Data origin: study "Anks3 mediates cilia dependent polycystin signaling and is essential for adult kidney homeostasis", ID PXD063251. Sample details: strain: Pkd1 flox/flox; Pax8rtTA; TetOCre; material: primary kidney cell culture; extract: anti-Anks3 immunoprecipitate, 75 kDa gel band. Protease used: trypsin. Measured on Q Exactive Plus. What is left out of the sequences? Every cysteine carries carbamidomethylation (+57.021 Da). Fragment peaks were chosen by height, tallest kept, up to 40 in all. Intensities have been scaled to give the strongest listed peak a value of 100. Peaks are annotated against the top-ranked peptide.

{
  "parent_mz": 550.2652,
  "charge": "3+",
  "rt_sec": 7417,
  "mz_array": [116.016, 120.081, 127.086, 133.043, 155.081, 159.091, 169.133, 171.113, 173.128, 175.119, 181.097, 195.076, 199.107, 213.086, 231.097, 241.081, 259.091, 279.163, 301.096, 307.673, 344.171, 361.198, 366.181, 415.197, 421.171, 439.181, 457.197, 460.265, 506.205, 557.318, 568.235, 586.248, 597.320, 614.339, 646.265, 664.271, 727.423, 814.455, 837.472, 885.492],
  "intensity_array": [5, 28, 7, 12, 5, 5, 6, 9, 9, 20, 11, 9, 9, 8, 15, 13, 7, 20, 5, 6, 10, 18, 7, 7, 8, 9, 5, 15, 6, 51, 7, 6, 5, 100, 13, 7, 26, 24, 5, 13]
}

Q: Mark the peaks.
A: 175.119 y1 +R | 361.198 y2 +W | 460.265 y3 +V | 557.318 y4 +P | 279.163 y4++ | 614.339 y5 +G | 307.673 y5++ | 727.423 y6 +L | 814.455 y7 +S | 885.492 y8 +A | 259.091 b2 +EE | 344.171 y2-NH3 | 241.081 b2-H2O | 439.181 b4-H2O | 586.248 b5-H2O | 231.097 a2 | 127.086 int(GP-CO) | 155.081 int(GP) | 171.113 int(LG) | 181.097 int(PT-H2O) | 199.107 int(PT) | 506.205 int(PTFC) | 664.271 int(PTFCAS) | 120.081 imm(F) | 133.043 imm(C(cam)) | 159.091 imm(W)

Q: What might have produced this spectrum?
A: EEPTFCASLGPVWR - 99%